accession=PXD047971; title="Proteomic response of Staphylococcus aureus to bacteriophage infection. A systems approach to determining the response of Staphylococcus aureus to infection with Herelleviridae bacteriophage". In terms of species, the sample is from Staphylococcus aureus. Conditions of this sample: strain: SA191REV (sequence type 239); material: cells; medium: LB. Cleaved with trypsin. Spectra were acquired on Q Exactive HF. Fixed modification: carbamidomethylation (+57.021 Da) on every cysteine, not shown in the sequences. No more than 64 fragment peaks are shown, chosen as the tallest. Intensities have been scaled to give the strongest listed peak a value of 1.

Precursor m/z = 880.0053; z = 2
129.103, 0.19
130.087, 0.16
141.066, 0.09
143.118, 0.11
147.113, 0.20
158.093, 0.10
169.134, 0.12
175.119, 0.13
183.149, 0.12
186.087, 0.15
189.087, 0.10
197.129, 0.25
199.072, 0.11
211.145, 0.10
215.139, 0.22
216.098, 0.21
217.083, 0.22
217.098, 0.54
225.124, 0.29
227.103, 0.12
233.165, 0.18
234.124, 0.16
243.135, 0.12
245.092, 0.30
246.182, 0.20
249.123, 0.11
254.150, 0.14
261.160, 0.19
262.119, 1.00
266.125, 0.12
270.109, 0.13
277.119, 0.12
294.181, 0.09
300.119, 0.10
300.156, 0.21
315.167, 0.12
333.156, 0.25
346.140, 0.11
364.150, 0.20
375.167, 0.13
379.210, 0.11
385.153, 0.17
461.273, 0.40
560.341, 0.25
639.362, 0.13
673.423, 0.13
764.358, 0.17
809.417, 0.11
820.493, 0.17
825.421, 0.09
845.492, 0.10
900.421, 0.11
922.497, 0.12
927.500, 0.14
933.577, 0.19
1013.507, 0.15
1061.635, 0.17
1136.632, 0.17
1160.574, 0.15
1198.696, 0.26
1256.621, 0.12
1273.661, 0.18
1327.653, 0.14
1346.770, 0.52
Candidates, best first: {"ELGIPLTIITESVFAR": "90%"}
Theoretical neutral mass: 1757.9927 Da; Backbone bonds with an ion: 7 of 15; Protein's organism: Staphylococcus aureus; Cleavage: one end was not made by the enzyme; Residues whose order the peaks leave open: E1-L2, P5-L6, T7-I8, T10-A15
Fragment assignments: {"y1": 175.119, "y7": 809.417, "y8": 922.497, "y10": 1136.632, "y12": 1346.770, "b2": 243.135, "b3": 300.156, "y1-NH3": 158.093, "b2-H2O": 225.124, "a2": 215.139}